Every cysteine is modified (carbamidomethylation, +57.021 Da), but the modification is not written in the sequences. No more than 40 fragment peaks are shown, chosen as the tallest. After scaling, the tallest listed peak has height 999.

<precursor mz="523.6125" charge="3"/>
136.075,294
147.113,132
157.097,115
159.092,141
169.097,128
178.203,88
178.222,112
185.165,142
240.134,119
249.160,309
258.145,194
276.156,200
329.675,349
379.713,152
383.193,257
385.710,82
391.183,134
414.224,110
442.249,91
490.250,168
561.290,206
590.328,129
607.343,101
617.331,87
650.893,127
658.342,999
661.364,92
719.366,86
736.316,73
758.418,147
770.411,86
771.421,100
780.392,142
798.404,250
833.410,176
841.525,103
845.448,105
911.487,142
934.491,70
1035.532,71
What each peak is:
147.113 y1 +K
276.156 y2 +E
391.183 y3 +D
490.250 y4 +V
561.290 y5 +A
658.342 y6 +P
329.675 y6^2+
771.421 y7 +L
934.491 y8 +Y
1035.532 y9 +T
798.404 b6
911.487 b7 +L
258.145 y2-H2O
719.366 y12-H2O^2+
617.331 b5-H2O
780.392 b6-H2O
249.160 a2
770.411 a6
169.097 internal PA
383.193 internal PAVD
136.075 immonium Y
Putative IDs:
1. LYEKTYLPAVDEK, 99%
Formula: C73H113N15O23 | Calculated mass: 1567.8134 Da | Explained intensity: 67% | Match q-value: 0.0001 | Measured neutral mass: 1567.816 Da | Residues whose order the peaks leave open: L1-K4
Apparently also in the isolation window: LSSPATLNSR, charge 2, m/z 523.29; its peaks: y5 590.328, y6 661.364, y7 758.418, y8 845.448

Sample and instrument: Origin (species): Macaca mulatta. Recorded for this sample: material: depleted plasma; health: cortical injury of primary motor cortex; time: 14 days after injury (before second infusion). Proteins were cut into peptides with trypsin. For these measurements the instrument was Orbitrap Fusion Lumos and fragmentation was done by HCD.